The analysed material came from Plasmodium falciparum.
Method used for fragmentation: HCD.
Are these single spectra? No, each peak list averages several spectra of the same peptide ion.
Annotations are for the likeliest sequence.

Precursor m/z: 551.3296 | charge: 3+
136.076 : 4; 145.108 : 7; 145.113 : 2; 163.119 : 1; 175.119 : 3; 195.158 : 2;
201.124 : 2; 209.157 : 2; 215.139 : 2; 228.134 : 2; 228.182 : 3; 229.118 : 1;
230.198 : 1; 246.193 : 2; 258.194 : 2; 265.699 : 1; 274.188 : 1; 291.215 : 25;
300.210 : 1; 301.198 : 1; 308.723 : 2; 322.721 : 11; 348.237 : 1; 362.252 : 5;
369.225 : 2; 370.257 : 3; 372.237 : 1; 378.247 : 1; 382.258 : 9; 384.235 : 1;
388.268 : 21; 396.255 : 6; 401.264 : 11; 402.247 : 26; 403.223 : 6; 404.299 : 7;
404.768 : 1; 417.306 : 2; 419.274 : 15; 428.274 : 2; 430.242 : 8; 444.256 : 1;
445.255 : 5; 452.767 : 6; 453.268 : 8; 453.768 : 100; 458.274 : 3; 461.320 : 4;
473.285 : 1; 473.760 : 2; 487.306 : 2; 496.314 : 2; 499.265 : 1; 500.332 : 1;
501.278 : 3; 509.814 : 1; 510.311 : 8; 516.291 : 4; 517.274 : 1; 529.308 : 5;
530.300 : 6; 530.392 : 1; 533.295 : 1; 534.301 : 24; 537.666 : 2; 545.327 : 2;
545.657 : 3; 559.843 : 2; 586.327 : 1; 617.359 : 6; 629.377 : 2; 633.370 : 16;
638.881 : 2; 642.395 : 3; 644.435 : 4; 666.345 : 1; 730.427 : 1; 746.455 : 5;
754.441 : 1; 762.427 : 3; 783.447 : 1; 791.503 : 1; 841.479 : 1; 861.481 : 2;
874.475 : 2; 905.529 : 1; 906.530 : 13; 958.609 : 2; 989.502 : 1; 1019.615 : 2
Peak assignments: 291.215 is y1 +K[iTRAQ4plex], 419.274 is y2 +Q, 534.301 is y3 +D, 633.370 is y4 +V, 746.455 is y5 +I, 861.481 is y6 +D, 417.306 is b1 +[iTRAQ4plex]-K[iTRAQ4plex], 209.157 is b1^2, 530.392 is b2 +L, 265.699 is b2^2, 644.435 is b3 +N, 322.721 is b3^2, 791.503 is b4 +F, 396.255 is b4^2, 906.530 is b5 +D, 453.768 is b5^2, 1019.615 is b6 +I, 510.311 is b6^2, 559.843 is b7^2 +V, 617.359 is b8^2 +D, 274.188 is y1-17, 401.264 is y2-18, 402.247 is y2-17, 516.291 is y3-18, 517.274 is y3-17, 445.255 is b5-17^2, 545.327 is precursor-18^3, 545.657 is precursor-17^3, 201.124 is internal-DI-28, 228.134 is internal-LN, 229.118 is internal-DI, 145.108 is tag ion
Best match: [iTRAQ4plex]-K[iTRAQ4plex]LNFDIVDQK[iTRAQ4plex] - almost certain, 99%
Modifications: an iTRAQ 4-plex tag on the N-terminus, an iTRAQ 4-plex tag on K1 and an iTRAQ 4-plex tag on K10 | Cleavages seen: 9 of 9